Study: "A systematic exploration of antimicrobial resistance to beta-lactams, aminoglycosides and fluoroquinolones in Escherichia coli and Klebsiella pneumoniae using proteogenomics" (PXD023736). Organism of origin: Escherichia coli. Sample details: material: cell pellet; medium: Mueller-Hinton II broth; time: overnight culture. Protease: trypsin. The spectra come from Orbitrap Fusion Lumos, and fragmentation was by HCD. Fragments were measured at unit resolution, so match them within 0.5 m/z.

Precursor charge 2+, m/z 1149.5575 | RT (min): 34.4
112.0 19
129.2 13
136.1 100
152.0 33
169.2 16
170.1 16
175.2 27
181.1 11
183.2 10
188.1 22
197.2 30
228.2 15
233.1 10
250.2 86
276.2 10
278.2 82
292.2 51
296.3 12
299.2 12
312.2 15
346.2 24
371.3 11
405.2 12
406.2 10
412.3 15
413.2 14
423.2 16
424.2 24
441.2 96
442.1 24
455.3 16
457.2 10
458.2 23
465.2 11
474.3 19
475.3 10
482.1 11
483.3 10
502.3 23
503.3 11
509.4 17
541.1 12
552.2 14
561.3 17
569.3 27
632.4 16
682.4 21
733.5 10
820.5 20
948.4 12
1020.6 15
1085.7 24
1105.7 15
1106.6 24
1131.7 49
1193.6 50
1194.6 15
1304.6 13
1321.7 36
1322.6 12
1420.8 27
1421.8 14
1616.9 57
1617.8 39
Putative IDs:
* NYYQLPVVQSGTQSTASQGNR (secure)
Elemental formula: C97H152N30O35
Calculated mass: 2297.1036 Da
Bonds covered: 16 of 20
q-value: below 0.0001
Protein: Intermembrane transport lipoprotein PqiC (pqiC, P0AB10)
Location: 24-44
Species: Escherichia coli
Order not shown by the fragments: N1-Y2, P6-V7, G11-T12, G19-N20
Assignments: 136.1 = Y immonium, 441.2 = b3, 250.2 = a2, 278.2 = b2, 1616.9 = y16, 1193.6 = y12, 1617.8 = y16 isotope, 1321.7 = y13, 175.2 = y1, 569.3 = b4, 1420.8 = y14, 1106.6 = y11, 424.2 = b3-NH3, 346.2 = y3, 442.1 = b3 isotope, 682.4 = b5, 820.5 = y8, 474.3 = y4, 561.3 = y5, 423.2 = b3-H2O, 632.4 = y6, 1194.6 = y12 isotope, 1105.7 = b9, 1421.8 = y14 isotope, 552.2 = b4-NH3, 1304.6 = y13-NH3, 1322.6 = y13 isotope, 948.4 = y9, 457.2 = y4-NH3, 733.5 = y7